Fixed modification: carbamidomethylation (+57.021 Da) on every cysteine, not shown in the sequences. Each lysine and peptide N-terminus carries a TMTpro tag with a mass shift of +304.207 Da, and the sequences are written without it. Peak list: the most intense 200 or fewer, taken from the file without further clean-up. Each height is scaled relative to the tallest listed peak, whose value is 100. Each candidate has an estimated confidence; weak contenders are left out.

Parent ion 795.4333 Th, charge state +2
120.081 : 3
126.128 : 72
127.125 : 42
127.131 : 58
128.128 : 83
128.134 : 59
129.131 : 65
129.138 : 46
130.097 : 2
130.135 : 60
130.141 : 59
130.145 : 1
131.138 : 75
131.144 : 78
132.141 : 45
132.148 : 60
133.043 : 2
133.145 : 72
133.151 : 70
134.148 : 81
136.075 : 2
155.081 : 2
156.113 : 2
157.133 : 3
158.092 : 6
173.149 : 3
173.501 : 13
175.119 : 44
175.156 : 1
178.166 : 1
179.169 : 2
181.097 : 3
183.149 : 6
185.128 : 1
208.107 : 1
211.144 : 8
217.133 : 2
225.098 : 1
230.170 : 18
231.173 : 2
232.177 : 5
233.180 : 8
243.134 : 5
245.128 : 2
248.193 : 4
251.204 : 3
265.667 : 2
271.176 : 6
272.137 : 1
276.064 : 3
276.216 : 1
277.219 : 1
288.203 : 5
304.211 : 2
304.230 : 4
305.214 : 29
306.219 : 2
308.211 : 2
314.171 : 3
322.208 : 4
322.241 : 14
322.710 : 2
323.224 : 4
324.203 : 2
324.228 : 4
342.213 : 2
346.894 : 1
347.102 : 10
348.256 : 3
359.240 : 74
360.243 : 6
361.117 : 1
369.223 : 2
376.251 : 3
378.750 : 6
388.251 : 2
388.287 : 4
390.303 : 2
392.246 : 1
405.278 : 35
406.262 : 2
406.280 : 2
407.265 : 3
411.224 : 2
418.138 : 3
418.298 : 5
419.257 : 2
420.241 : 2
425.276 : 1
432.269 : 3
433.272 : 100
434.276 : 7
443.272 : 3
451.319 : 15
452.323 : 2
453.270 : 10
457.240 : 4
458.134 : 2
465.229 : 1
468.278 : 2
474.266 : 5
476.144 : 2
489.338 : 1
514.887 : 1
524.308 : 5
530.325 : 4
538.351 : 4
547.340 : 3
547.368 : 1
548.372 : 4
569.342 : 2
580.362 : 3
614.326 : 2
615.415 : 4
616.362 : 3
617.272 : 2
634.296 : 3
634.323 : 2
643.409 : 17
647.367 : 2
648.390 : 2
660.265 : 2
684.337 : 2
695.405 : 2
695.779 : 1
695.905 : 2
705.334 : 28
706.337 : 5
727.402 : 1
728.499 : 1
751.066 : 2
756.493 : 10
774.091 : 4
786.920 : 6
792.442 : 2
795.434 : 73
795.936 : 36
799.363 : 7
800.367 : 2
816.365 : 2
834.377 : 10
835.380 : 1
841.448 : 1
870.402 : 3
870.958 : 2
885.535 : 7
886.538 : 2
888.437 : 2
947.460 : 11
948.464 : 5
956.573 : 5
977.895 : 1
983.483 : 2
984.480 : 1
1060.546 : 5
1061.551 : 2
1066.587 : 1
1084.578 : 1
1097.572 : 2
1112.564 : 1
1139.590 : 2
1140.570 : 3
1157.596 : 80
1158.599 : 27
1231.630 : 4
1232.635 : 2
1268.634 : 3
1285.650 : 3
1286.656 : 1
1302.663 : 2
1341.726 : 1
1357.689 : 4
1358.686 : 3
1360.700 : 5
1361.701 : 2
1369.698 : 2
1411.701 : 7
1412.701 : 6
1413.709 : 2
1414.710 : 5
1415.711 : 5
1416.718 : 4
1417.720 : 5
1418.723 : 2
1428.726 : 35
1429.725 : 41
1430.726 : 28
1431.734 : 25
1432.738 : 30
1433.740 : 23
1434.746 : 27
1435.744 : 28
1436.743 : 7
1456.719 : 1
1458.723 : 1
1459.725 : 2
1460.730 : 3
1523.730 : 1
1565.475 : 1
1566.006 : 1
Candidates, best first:
  QPLLEACDALR (confident, 99%)
Monoisotopic mass: 1588.8568 Da
Precursor mass error: -3.0 ppm
Intensity explained: 76%
Bond coverage: 10 of 10
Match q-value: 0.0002
Observed mass: 1588.852 Da
Annotated peaks: 175.12 y1, 288.20 y2, 359.24 y3, 474.27 y4, 634.30 y5, 705.33 y6, 834.38 y7, 947.46 y8, 1060.55 y9, 1157.60 y10, 433.27 b1, 530.33 b2, 643.41 b3, 756.49 b4, 885.54 b5, 956.57 b6, 1231.63 b8, 1302.66 b9, 158.09 y1-NH3, 271.18 y2-NH3, 342.21 y3-NH3, 457.24 y4-NH3, 617.27 y5-NH3, 816.37 y7-H2O, 465.23 y8-H2O^2, 1139.59 y10-H2O, 1140.57 y10-NH3, 1285.65 b9-NH3, 405.28 a1, 615.42 a3, 728.50 a4, 786.92 precursor-NH3^2, 795.43 precursor^2, 157.13 internal AL-CO, 183.15 internal PL-CO, 185.13 internal AL, 211.14 internal PL, 243.13 internal LE, 276.06 internal CD, 314.17 internal LEA, 324.23 internal PLL, 347.10 internal ACD, 361.12 internal EAC, 418.14 internal ACDA, 453.27 internal PLLE, 476.14 internal EACD, 524.31 internal PLLEA, 684.34 internal PLLEAC, 133.04 imm. C(cam), 305.21 whole tag, 126.13 reporter, 127.13 reporter, 127.13 reporter, 128.13 reporter, 128.13 reporter, 129.13 reporter, 129.14 reporter, 130.14 reporter, 130.14 reporter, 130.15 reporter, 131.14 reporter, 131.14 reporter, 132.14 reporter, 132.15 reporter, 133.15 reporter, 133.15 reporter, 134.15 reporter, 306.22 whole tag M+1, 360.24 y3 M+1, 406.28 a1 M+1, 434.28 b1 M+1, 706.34 y6 M+1, 795.94 precursor^2 M+1, 835.38 y7 M+1, 886.54 b5 M+1, 948.46 y8 M+1, 1061.55 y9 M+1, 1158.60 y10 M+1, 1232.64 b8 M+1, 1286.66 b9-NH3 M+1

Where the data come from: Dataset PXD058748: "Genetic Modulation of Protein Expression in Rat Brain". Material from Rattus norvegicus was analysed. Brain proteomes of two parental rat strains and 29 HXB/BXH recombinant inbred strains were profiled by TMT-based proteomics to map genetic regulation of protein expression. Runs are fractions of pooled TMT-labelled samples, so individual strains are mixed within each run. Recorded for this sample: material: whole brain. Proteins were cut into peptides with trypsin. Instrument used: Orbitrap Fusion. Fragmentation used: HCD.